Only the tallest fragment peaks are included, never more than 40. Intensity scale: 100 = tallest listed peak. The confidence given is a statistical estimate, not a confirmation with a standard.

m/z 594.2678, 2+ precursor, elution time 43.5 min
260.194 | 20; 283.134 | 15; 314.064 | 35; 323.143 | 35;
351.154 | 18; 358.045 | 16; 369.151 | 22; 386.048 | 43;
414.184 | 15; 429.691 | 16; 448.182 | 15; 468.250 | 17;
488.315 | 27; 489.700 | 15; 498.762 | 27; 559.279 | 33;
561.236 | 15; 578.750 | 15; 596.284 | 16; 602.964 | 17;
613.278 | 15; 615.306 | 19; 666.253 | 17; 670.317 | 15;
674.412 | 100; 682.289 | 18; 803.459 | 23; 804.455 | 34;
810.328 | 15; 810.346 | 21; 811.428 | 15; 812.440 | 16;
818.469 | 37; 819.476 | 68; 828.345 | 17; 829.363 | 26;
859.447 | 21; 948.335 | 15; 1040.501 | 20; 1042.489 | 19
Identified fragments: 666.25 b6, 811.43 y7, 1040.50 y9
ID: M(+15.99)DNFAAFVEK
Posterior probability: 55%
Alternative assignments: -
Measured neutral mass: 1186.521 Da

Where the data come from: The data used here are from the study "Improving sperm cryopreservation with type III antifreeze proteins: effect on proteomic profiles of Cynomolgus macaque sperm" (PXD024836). Recorded for this sample: organism: Macaca fascicularis; material: sperm. Enzyme used for proteolysis: trypsin. Instrument: timsTOF Pro.